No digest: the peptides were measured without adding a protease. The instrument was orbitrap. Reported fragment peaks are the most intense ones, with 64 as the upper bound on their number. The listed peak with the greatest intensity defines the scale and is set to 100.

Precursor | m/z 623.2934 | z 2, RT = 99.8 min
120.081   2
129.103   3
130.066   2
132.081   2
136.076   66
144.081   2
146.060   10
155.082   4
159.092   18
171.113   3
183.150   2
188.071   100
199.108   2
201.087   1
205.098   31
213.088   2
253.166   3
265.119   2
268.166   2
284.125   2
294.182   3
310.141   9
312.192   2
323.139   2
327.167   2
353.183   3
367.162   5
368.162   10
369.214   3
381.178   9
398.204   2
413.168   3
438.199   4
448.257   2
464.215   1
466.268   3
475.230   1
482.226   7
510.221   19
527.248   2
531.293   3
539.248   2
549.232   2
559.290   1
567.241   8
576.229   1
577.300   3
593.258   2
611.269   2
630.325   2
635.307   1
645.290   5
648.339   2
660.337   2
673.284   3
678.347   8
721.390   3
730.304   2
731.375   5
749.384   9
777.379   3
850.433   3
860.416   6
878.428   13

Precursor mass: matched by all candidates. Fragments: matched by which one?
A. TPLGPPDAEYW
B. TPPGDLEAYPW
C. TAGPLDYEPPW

(A)
Per candidate, the matched b and y ions number 9 for A, 3 for B and 2 for C.

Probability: 0.99
Matched peaks: 136.076 imm(Y) | 205.098 y1 | 510.221 int PPDAE | 159.092 imm(W) | 878.428 b9 | 368.162 y2 | 310.141 int PPD | 749.384 b8 | 381.178 int PPDA | 678.347 b7 | 860.416 b9-H2O | 367.162 int GPPD | 731.375 b8-H2O | 155.082 int GP | 673.284 int PPDAEY | 369.214 b4 | 577.300 int PLGPPD | 413.168 int PDAE | 171.113 a2 | 466.268 b5 | 850.433 a9 | 294.182 b3-H2O | 721.390 a8 | 448.257 b5-H2O | 213.088 int PD | 268.166 int PLG | 284.125 int PDA | 199.108 b2 | 660.337 b7-H2O | 312.192 b3 | 201.087 int AE | 576.229 int PDAEY